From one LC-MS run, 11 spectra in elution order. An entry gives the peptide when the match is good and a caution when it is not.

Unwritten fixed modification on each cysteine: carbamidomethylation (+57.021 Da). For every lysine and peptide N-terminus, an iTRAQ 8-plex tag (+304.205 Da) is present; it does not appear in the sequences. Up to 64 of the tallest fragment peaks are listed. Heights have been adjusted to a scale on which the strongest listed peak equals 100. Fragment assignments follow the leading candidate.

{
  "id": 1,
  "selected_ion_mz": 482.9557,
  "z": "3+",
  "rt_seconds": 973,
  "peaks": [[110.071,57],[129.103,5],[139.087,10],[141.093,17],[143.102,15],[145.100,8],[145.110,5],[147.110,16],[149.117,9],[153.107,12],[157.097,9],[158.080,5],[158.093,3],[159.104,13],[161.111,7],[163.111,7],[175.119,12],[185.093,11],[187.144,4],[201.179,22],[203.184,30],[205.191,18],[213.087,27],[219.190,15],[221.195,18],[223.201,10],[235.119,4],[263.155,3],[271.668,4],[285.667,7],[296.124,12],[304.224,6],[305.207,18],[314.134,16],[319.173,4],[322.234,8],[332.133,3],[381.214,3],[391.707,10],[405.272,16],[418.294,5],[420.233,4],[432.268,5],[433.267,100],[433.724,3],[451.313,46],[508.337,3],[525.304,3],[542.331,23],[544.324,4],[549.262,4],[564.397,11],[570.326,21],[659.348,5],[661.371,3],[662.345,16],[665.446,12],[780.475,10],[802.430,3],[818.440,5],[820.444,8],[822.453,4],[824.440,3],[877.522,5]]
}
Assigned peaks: 110.07 imm H | 185.09 PD-CO internal | 213.09 PD internal | 235.12 HP internal | 285.67 b2++ | 296.12 PDT-H2O internal | 314.13 PDT internal | 391.71 b4++ | 405.27 a1 | 433.27 b1 | 451.31 y1 | 542.33 a2 | 564.40 y2 | 570.33 b2 | 665.45 y3 | 780.48 y4 | 877.52 y5
ID: QHPDTLK (confidence 0.50); else QHPDTIK (confidence 0.50)
Mass alone cannot separate the I and L versions.

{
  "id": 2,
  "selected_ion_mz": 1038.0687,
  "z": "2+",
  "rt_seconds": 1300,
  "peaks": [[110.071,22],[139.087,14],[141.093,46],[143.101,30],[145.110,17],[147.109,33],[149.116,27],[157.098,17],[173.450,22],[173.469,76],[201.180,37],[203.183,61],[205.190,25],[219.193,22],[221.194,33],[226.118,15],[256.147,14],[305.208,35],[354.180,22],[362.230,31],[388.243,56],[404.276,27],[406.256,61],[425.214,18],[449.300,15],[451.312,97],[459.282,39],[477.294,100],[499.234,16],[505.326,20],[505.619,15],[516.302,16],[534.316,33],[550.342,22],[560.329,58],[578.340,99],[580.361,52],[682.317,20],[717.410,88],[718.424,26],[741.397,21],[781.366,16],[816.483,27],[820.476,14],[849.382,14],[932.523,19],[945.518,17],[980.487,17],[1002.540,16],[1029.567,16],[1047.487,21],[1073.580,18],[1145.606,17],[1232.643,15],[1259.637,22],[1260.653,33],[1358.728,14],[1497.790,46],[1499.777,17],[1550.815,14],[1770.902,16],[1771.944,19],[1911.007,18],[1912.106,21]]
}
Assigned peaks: 110.07 imm H | 226.12 PQ internal | 305.21 intact tag | 406.26 b1 | 425.21 PQQA internal | 449.30 a2 | 451.31 y1 | 459.28 b2-H2O | 477.29 b2 | 550.34 a3 | 560.33 b3-H2O | 578.34 b3 | 580.36 y2 | 717.41 y3 | 816.48 y4 | 945.52 y5 | 1002.54 b7 | 1029.57 precursor-NH3++ | 1073.58 y6 | 1259.64 b9 | 1358.73 b10 | 1497.79 y10
ID: TATPQQAQEVHEK (confidence 0.99)
Modified residues: only the fixed ones

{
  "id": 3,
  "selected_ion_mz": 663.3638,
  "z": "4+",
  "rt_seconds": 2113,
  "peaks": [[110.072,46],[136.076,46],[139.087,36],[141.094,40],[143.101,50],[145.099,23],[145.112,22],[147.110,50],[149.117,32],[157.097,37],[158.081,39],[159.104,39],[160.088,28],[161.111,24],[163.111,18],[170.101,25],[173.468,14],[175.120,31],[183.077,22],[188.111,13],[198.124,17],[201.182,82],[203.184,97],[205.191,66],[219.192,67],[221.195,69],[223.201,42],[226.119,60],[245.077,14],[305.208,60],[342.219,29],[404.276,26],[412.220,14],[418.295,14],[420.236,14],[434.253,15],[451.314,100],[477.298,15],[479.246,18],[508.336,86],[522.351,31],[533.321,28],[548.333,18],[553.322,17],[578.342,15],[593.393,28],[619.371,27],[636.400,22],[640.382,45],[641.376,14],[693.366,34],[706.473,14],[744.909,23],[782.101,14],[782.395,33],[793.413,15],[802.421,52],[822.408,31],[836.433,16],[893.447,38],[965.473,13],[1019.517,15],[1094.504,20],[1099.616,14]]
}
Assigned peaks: 136.08 imm Y | 451.31 y1 | 477.30 b2 | 508.34 y2 | 578.34 b3 | 619.37 y3-NH3 | 636.40 y3 | 693.37 b4 | 744.91 b8++ | 793.41 b9-H2O++ | 802.42 b9++ | 822.41 b5 | 893.45 b6
ID: TATDEAYKDPSNLQGK (confidence 0.99)
Modified residues: only the fixed ones

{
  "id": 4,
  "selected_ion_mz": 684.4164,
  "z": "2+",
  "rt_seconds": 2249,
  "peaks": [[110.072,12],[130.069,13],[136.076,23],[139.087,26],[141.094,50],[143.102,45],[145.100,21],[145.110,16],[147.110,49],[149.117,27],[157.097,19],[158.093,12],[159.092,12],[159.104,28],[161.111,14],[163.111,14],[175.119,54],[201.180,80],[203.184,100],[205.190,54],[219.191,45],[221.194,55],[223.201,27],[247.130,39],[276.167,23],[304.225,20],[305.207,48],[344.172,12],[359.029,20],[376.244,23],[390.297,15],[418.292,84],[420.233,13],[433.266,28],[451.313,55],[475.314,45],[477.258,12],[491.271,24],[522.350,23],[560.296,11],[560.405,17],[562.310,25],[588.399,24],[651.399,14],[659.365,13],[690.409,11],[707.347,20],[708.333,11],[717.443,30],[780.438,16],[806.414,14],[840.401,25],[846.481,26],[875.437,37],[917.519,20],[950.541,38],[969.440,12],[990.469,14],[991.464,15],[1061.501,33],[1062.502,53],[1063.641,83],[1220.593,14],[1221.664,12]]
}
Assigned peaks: 390.30 a1 | 418.29 b1 | 451.31 y1 | 475.31 b2 | 522.35 y2 | 560.41 a3 | 588.40 b3 | 651.40 y3 | 717.44 b4 | 780.44 y4 | 846.48 b5 | 917.52 b6 | 950.54 y6
ID: LGLEEAK (confidence 0.98)
Modified residues: only the fixed ones

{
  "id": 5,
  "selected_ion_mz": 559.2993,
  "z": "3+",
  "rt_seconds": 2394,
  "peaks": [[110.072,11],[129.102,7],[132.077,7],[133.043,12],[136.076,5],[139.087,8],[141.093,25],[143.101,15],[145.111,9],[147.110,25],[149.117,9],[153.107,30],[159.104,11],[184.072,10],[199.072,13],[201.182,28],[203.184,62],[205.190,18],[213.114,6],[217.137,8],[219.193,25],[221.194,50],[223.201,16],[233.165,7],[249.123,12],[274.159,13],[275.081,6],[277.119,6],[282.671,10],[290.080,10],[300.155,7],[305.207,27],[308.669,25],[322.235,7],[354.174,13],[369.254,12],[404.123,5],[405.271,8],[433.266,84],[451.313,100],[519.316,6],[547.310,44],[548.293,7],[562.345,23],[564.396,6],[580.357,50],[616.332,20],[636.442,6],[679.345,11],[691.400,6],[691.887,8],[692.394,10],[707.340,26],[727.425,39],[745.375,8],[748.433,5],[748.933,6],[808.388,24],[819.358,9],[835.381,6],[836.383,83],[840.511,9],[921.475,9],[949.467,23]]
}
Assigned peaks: 133.04 imm C(cam) | 249.12 FE-CO internal | 275.08 NC internal | 277.12 FE internal | 290.08 CE internal | 404.12 NCE internal | 405.27 a1 | 433.27 b1 | 451.31 y1 | 519.32 a2 | 547.31 b2 | 562.35 y2-H2O | 580.36 y2 | 679.35 a3 | 707.34 b3 | 727.43 y3 | 808.39 a4 | 819.36 b4-NH3 | 836.38 b4 | 840.51 y4 | 921.48 a5 | 949.47 b5
ID: QNCELFEK (confidence 0.99)
Modified residues: only the fixed ones

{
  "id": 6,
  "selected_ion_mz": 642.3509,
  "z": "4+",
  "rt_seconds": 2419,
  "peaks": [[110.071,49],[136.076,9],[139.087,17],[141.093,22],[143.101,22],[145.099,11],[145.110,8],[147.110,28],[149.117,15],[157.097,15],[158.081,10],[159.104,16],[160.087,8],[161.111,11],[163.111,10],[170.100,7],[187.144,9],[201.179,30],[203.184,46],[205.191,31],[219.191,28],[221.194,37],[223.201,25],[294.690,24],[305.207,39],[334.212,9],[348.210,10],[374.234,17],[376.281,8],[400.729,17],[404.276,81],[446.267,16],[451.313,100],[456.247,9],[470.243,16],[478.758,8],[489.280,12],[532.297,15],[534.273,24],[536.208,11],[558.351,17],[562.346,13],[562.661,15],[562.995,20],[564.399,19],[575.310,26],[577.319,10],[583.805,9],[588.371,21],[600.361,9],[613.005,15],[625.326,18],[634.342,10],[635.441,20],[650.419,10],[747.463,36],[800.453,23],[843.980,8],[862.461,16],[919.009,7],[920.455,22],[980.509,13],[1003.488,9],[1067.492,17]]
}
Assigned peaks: 110.07 imm H | 294.69 y2++ | 348.21 b4++ | 376.28 a1 | 400.73 y4++ | 404.28 b1 | 451.31 y1 | 456.25 y5-H2O++ | 470.24 b6++ | 534.27 b7++ | 536.21 PGHED internal | 558.35 b3 | 583.81 b8++ | 588.37 y2 | 625.33 b9-H2O++ | 800.45 y4
ID: VPGHEDQVTISGLEPDHK (confidence 0.99)
Modified residues: only the fixed ones

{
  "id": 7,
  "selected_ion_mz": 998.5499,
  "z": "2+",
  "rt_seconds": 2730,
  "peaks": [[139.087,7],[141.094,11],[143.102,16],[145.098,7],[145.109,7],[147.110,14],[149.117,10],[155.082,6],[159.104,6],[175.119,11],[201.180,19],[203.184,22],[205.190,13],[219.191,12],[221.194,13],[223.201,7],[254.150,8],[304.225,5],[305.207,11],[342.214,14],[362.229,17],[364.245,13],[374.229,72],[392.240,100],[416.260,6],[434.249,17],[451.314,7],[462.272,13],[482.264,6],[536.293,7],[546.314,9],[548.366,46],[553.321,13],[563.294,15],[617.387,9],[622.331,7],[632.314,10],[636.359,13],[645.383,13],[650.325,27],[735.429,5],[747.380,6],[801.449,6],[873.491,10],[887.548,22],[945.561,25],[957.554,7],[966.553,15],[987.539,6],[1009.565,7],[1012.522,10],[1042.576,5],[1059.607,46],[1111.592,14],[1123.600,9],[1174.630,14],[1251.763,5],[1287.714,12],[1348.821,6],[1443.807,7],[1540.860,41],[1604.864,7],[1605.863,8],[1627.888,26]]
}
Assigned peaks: 175.12 y1 | 254.15 PGV internal | 364.25 a1 | 392.24 b1 | 416.26 y3 | 536.29 y4-NH3 | 546.31 b3 | 553.32 y4 | 617.39 a4 | 636.36 y5-CH4SO | 645.38 b4 | 735.43 y6-CH4SO | 873.49 b6 | 945.56 y8-CH4SO | 966.55 precursor-CH4SO++ | 987.54 b7 | 1009.57 y8 | 1059.61 y9-CH4SO | 1123.60 y9 | 1174.63 y10-CH4SO | 1287.71 y11-CH4SO | 1443.81 b11 | 1540.86 y14-CH4SO | 1604.86 y14 | 1605.86 y14 iso1
ID: SPGVIDNPLVM[Oxidation]HQLR (confidence 0.99)
Modified residues: oxidation on M11

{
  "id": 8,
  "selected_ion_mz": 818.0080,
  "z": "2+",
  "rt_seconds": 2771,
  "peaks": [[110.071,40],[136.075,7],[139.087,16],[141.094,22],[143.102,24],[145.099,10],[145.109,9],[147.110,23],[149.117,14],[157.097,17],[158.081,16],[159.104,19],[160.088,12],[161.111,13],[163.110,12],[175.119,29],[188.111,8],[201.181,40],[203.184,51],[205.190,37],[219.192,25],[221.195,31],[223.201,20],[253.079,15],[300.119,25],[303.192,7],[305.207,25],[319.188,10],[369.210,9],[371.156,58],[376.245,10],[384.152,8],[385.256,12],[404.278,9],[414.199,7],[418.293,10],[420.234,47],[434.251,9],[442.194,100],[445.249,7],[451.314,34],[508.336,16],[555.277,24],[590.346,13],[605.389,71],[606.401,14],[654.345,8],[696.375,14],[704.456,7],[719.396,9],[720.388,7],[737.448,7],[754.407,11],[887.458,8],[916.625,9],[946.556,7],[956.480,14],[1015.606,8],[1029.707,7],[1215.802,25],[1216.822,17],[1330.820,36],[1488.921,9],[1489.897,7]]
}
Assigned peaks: 175.12 y1 | 385.26 y3 | 420.23 b1 | 719.40 b3 | 916.63 y5 | 1029.71 y6
ID: DWLVKPIR (confidence 0.90)
Modified residues: only the fixed ones

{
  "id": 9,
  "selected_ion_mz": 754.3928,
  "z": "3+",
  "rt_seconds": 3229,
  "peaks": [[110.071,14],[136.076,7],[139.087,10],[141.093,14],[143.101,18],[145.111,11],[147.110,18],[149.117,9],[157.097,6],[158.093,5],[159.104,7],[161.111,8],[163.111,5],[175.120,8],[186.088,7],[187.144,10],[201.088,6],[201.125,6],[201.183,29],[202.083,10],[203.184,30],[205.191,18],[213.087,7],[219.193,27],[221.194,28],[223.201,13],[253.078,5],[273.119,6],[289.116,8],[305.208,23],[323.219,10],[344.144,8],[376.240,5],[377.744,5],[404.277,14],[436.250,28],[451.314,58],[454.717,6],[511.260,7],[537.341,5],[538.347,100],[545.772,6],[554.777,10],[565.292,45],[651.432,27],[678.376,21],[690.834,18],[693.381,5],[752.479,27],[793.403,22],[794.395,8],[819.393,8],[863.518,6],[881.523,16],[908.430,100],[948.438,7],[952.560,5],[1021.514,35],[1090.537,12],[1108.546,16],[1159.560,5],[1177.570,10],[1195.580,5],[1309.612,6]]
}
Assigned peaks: 158.09 NA-CO internal | 186.09 NA internal | 201.09 AE internal | 202.08 SN internal | 273.12 SNA internal | 289.12 SSN internal | 344.14 IDD internal | 436.25 b1 | 451.31 y1 | 538.35 y2 | 565.29 b2 | 651.43 y3 | 678.38 b3 | 752.48 y4 | 793.40 b4 | 863.52 y5-H2O | 881.52 y5 | 908.43 b5 | 952.56 y6 | 1021.51 b6 | 1090.54 b7-H2O | 1108.55 b7 | 1177.57 b8-H2O | 1195.58 b8 | 1309.61 b9
ID: MEIDDLSSNAETISK (confidence 0.99)
Modified residues: only the fixed ones

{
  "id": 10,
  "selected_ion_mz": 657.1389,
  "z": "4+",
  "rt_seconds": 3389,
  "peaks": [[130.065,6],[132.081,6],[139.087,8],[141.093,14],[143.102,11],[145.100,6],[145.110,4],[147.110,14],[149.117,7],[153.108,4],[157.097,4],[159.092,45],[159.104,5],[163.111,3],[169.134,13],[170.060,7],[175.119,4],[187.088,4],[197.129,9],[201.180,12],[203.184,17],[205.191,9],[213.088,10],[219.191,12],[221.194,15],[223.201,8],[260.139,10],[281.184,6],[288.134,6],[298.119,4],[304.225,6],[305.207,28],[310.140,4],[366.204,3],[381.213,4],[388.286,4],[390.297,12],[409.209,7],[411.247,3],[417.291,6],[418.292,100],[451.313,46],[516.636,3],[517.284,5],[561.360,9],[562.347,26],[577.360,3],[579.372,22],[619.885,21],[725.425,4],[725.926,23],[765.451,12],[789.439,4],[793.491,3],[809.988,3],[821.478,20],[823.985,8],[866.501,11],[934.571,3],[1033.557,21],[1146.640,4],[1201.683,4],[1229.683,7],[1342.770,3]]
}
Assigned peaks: 159.09 imm W | 169.13 PV-CO internal | 197.13 PV internal | 213.09 PD internal | 260.14 TW-CO internal | 288.13 TW internal | 310.14 PDP internal | 390.30 a1 | 418.29 b1 | 451.31 y1 | 561.36 y2-H2O | 562.35 y2-NH3 | 577.36 SGK internal | 579.37 y2 | 619.89 b6++ | 725.93 b8++ | 765.45 y3 | 821.48 PFSGK internal | 823.99 b10++ | 866.50 y4
ID: IPFSGKPDPVITWQK (confidence 0.99)
Modified residues: only the fixed ones

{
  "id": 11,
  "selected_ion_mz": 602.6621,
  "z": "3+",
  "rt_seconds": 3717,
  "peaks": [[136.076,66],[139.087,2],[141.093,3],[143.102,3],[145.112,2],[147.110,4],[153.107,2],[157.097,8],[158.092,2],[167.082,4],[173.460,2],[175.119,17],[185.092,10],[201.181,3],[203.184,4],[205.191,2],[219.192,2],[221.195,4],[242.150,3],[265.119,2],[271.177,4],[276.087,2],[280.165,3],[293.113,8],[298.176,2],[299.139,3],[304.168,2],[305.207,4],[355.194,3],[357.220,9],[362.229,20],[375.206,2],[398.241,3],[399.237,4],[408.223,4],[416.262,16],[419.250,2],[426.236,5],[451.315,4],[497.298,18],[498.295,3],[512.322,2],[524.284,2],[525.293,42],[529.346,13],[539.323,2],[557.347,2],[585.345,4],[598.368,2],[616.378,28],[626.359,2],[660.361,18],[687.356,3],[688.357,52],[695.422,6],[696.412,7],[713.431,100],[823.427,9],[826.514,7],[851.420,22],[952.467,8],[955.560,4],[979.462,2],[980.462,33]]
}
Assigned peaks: 136.08 imm Y | 157.10 PS-CO internal | 158.09 y1-NH3 | 167.08 PS-H2O internal | 175.12 y1 | 185.09 PS internal | 242.15 IGA internal | 265.12 YE-CO internal | 271.18 y2-NH3 | 280.17 IPS-H2O internal | 293.11 YE internal | 298.18 IPS internal | 357.22 y7++ | 362.23 b1 | 399.24 y4-NH3 | 416.26 y4 | 426.24 PSIGA internal | 497.30 a2 | 512.32 y5-NH3 | 525.29 b2 | 529.35 y5 | 539.32 PSIGAI internal | 598.37 y6-H2O | 616.38 y6 | 660.36 a3 | 688.36 b3 | 695.42 y7-H2O | 696.41 y7-NH3 | 713.43 y7 | 823.43 a4 | 826.51 y8 | 851.42 b4 | 952.47 a5 | 955.56 y9 | 980.46 b5
ID: GYYYEIPSIGAIR (confidence 0.99)
Modified residues: only the fixed ones

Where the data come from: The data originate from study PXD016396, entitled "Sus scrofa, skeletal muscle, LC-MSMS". Sample organism: Sus scrofa domesticus. enzyme=trypsin. Fragmentation by HCD; spectra measured on Orbitrap Fusion.